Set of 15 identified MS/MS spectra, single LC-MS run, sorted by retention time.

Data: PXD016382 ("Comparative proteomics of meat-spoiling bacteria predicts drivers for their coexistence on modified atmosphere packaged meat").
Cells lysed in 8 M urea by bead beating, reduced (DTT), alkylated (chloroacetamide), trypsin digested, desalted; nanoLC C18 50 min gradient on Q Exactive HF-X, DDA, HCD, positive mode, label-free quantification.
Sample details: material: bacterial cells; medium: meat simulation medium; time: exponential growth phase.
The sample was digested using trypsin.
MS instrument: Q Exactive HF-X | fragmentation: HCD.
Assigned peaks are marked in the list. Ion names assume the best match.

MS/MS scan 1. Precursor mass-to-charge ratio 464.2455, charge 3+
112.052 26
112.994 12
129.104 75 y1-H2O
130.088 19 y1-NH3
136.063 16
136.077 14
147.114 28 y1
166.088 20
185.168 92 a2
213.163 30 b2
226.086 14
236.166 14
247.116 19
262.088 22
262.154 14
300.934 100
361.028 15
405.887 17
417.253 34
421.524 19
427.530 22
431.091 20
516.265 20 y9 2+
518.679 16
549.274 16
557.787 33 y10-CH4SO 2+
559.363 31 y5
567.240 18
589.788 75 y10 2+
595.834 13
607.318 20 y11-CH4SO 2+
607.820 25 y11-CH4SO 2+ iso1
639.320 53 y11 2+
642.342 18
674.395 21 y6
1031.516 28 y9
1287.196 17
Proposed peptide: IVM(ox)NDQDGNLKK, near certain
Elemental formula: C57H99N17O21S
Theoretical neutral mass: 1389.6922 Da
Measured neutral mass: 1389.715 Da

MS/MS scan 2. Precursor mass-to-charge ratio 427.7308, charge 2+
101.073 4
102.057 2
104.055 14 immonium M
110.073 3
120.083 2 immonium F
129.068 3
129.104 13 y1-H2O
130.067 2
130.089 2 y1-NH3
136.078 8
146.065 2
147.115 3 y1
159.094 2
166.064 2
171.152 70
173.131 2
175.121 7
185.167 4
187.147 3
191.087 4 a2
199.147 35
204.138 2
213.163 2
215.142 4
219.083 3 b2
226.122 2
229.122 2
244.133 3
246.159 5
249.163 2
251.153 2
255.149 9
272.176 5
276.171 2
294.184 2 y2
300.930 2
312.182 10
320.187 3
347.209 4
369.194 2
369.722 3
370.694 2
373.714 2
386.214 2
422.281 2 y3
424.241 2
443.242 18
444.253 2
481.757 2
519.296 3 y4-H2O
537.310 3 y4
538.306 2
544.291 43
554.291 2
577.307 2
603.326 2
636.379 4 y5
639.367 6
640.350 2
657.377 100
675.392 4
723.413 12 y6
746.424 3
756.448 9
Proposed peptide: MSVDKFK, very likely
Elemental formula: C38H63N9O11S
Theoretical neutral mass: 853.4368 Da
Measured neutral mass: 853.447 Da

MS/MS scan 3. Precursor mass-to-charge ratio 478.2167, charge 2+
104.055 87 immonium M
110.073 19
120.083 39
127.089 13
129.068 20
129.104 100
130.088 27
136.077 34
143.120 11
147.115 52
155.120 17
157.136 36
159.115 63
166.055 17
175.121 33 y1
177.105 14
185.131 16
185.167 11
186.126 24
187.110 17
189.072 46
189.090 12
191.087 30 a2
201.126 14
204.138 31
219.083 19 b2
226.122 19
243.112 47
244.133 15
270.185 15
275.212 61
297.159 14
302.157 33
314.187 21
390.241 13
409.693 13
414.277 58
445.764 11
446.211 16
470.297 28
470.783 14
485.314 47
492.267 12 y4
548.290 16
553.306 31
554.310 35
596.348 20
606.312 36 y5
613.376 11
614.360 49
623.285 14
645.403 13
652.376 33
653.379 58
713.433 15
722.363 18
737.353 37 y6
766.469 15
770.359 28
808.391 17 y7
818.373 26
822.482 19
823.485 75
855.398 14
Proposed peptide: M(ox)AMNSMVR, very likely
Elemental formula: C36H66N12O12S3
Theoretical neutral mass: 954.4085 Da
Measured neutral mass: 954.419 Da

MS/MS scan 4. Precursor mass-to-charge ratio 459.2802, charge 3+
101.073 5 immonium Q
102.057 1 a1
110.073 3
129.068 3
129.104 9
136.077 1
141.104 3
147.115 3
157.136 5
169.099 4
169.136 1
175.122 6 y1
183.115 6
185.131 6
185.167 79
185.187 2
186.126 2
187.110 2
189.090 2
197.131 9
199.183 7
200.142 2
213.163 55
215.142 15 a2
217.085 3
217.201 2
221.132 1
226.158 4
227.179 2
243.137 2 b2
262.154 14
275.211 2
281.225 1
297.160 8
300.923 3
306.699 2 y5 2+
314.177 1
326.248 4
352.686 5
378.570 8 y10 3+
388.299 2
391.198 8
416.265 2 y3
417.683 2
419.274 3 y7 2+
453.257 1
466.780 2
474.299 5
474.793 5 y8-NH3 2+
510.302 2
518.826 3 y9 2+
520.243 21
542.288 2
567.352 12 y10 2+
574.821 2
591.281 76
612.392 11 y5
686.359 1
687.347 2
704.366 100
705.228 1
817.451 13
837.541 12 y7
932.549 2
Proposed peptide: EIPAQPKPVIQR, very likely
Elemental formula: C62H106N18O17
Theoretical neutral mass: 1374.7983 Da
Measured neutral mass: 1374.819 Da
Further peaks fit a co-eluting peptide: VLIAEESR (2+, m/z 458.76): b2 213.16, y2 262.15, b3 326.25, y3 391.20, y4 520.24, y5 591.28, y6 704.37, y7 817.45

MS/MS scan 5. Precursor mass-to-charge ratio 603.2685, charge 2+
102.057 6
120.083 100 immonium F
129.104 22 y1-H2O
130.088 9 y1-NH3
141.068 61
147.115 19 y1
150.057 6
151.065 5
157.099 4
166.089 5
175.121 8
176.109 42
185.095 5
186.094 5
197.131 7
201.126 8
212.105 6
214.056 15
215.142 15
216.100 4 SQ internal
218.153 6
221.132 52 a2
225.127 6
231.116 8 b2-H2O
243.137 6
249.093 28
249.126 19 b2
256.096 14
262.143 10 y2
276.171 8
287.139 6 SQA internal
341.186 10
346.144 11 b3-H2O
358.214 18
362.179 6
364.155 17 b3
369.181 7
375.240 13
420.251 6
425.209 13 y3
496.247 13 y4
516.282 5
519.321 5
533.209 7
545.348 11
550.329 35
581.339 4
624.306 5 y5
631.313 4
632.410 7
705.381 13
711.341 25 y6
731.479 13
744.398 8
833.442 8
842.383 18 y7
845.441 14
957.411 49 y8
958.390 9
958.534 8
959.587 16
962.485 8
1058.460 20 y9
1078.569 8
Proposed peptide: FTDMSQAYDK, near certain
Elemental formula: C52H76N12O19S
Theoretical neutral mass: 1204.5070 Da
Measured neutral mass: 1204.522 Da
Further peaks fit a co-eluting peptide: ELEQC(cam)GIVTR (2+, m/z 602.81): y1 175.12, b2 243.14, y2 276.17, y3 375.24, y5 545.35, y6 705.38, y7 833.44, y8 962.49

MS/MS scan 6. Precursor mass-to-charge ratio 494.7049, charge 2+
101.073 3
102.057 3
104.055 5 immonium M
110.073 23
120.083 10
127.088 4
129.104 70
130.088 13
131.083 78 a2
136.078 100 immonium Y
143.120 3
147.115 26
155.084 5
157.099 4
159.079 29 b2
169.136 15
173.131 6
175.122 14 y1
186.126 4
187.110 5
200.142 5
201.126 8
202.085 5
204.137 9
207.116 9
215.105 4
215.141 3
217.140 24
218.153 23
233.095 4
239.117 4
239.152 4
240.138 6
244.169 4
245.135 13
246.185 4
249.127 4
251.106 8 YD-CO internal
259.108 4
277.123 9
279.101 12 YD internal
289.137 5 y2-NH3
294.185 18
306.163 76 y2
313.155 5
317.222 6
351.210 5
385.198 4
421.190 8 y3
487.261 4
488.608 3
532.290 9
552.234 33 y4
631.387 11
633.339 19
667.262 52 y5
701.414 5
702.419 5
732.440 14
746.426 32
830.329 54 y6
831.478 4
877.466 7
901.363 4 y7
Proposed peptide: SAYDMDMR, near certain
Elemental formula: C39H61N11O15S2
Theoretical neutral mass: 987.3790 Da
Measured neutral mass: 987.395 Da

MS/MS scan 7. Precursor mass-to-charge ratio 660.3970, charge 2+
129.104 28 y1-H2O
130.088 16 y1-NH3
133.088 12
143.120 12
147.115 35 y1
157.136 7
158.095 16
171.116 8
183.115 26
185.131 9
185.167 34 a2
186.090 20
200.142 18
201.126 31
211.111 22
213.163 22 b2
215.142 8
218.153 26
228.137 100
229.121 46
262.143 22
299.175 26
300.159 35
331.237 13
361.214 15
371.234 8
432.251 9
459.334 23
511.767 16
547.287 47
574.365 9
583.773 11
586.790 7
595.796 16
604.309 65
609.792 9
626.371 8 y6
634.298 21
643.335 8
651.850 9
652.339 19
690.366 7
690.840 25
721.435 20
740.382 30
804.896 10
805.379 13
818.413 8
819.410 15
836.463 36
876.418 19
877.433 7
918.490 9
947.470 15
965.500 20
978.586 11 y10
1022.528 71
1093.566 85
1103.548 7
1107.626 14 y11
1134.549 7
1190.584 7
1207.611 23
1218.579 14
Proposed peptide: VLEGPVVIAHASK, very likely
Elemental formula: C60H102N16O17
Theoretical neutral mass: 1318.7609 Da
Measured neutral mass: 1318.779 Da
Further peaks fit a co-eluting peptide: INAGEDFDKLAK (2+, m/z 660.85): y2 218.15, b2 228.14, b3 299.18, y3 331.24, y4 459.33, y5 574.37, y6 721.44, y7 836.46, y9 1022.53, y10 1093.57, b10 1103.55, y11 1207.61

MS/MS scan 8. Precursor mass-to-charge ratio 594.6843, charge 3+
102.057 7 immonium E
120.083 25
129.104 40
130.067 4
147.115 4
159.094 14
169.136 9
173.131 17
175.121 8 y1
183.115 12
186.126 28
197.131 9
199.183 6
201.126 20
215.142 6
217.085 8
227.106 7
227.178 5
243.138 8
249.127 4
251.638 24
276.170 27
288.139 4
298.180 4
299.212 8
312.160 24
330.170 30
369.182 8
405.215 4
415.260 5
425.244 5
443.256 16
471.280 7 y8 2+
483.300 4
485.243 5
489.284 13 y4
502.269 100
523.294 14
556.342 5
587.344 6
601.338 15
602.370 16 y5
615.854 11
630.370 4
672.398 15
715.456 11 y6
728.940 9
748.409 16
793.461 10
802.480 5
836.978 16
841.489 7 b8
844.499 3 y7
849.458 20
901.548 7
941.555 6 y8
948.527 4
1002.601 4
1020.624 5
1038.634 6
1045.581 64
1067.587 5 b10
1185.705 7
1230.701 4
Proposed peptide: KIVGLTNDPELLNSIR, very likely
Elemental formula: C78H136N22O25
Theoretical neutral mass: 1781.0047 Da
Measured neutral mass: 1781.031 Da

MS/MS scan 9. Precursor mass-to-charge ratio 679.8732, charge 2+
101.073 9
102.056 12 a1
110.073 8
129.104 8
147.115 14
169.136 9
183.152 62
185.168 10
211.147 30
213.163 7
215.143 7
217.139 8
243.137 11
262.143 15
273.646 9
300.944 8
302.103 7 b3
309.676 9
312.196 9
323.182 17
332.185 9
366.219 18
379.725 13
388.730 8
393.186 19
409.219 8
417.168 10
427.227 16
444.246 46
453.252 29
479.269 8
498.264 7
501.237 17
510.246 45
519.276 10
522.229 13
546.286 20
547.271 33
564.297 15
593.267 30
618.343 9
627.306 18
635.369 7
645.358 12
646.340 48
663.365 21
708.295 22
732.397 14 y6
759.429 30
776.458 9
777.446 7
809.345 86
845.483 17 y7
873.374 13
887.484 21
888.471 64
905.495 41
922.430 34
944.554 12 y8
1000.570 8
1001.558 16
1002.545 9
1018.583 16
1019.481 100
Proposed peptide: EGDIVIVTELDR, very likely
Elemental formula: C58H99N15O22
Theoretical neutral mass: 1357.7089 Da
Measured neutral mass: 1357.732 Da

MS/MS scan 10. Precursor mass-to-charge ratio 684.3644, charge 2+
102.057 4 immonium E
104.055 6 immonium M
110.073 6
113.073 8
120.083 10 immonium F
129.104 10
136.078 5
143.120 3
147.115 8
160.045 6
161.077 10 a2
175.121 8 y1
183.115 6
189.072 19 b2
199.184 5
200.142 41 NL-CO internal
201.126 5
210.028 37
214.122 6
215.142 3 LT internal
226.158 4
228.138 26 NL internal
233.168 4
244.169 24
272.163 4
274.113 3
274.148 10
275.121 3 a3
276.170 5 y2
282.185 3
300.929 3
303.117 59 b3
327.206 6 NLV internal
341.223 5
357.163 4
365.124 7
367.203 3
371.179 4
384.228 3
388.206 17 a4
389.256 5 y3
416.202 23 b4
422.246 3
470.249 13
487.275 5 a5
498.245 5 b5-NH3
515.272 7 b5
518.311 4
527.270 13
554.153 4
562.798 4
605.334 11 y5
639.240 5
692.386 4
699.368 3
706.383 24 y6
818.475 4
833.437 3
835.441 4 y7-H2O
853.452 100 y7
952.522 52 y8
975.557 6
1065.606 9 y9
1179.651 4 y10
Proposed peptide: GMNLVFTSELTR, near certain
Elemental formula: C59H98N16O19S
Theoretical neutral mass: 1366.6915 Da
Measured neutral mass: 1366.714 Da

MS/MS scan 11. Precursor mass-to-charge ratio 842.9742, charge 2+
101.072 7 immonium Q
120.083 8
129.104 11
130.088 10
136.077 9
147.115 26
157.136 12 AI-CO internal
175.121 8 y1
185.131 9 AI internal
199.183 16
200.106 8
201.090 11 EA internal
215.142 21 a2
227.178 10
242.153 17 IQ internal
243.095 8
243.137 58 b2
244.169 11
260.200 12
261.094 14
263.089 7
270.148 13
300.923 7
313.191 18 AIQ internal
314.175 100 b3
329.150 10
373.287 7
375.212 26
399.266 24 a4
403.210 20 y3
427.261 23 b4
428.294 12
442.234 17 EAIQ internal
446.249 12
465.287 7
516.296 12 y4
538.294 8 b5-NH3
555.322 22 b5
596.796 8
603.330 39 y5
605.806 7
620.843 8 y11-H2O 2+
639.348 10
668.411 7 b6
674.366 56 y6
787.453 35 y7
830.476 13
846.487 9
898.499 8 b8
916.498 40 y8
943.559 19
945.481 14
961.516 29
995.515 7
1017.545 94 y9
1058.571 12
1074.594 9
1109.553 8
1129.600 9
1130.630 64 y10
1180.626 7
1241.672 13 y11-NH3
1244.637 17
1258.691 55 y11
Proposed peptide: LEAIQLTEIASINNR, near certain
Elemental formula: C72H125N21O25
Theoretical neutral mass: 1683.9155 Da
Measured neutral mass: 1683.934 Da

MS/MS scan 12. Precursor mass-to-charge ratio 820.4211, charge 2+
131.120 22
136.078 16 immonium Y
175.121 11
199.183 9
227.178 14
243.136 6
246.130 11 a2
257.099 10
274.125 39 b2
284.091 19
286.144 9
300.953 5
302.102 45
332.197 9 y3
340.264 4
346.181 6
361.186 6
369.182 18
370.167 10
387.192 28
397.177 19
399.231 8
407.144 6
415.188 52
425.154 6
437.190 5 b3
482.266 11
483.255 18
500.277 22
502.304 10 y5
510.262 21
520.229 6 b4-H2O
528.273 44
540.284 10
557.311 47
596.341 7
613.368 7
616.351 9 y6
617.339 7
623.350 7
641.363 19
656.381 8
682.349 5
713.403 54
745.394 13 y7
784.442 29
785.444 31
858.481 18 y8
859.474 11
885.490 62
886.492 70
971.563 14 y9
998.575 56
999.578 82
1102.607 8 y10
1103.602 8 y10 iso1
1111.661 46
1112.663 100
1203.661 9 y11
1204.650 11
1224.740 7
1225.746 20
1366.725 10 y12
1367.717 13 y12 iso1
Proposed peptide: LC(cam)YTMLLENGLNAK, very likely
Elemental formula: C71H118N18O22S2
Theoretical neutral mass: 1638.8109 Da
Measured neutral mass: 1638.828 Da

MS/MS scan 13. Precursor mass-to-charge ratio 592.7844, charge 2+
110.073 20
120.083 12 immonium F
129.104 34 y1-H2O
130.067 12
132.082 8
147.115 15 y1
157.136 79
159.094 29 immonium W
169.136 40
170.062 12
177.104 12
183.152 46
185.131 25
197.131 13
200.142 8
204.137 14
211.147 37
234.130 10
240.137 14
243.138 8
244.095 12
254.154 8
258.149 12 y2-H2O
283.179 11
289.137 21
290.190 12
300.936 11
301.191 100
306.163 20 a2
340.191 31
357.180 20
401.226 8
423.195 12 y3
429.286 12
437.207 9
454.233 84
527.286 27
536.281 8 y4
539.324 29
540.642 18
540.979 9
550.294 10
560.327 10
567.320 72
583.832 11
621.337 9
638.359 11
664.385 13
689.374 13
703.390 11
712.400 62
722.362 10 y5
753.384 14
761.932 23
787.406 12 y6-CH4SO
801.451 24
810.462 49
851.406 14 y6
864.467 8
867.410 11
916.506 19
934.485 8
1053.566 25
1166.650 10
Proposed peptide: WFEWLM(ox)EK, very likely
Elemental formula: C58H77N11O14S
Theoretical neutral mass: 1183.5372 Da
Measured neutral mass: 1183.554 Da

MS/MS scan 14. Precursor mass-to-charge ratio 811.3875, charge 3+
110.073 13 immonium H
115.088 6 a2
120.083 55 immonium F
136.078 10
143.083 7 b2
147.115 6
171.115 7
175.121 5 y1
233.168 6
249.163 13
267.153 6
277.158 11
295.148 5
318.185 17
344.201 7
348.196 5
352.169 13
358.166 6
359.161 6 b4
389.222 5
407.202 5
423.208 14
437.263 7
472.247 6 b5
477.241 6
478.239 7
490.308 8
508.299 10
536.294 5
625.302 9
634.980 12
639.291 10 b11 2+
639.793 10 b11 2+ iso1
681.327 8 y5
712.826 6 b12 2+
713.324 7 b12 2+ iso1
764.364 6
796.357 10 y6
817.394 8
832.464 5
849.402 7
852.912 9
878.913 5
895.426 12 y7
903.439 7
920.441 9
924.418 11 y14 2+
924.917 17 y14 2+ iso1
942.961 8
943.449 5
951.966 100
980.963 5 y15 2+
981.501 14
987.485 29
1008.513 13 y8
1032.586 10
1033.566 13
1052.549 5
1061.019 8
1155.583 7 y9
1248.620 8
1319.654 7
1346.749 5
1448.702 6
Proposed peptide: AATDLIHC(cam)EEHFLVDEFTER, near certain
Elemental formula: C106H158N28O36S
Theoretical neutral mass: 2431.1114 Da
Measured neutral mass: 2431.141 Da
Further peaks fit a co-eluting peptide: YLAEISLVDQPFVK (2+, m/z 811.46): y1 147.12, b2 277.16, b3 348.20, b4 477.24, y4 490.31, y7 832.46, y9 1032.59

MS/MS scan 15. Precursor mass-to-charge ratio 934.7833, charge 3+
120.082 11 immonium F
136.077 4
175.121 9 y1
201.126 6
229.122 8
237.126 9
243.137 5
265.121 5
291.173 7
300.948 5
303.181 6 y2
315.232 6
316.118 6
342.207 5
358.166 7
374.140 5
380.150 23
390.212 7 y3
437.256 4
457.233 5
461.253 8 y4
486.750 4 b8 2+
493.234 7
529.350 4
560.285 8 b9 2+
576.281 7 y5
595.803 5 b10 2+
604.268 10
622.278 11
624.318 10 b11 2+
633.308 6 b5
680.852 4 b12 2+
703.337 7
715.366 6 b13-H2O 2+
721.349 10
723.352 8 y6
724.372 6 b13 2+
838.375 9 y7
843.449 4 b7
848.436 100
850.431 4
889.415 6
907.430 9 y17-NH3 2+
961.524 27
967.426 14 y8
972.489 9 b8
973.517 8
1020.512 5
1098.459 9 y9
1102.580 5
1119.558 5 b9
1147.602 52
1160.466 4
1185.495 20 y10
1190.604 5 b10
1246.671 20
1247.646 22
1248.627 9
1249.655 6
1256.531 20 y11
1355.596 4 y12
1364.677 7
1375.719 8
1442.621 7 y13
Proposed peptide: FREEAPIEFAGISVASMEDFDASQR, near certain
Elemental formula: C122H184N32O42S
Theoretical neutral mass: 2801.2967 Da
Measured neutral mass: 2801.328 Da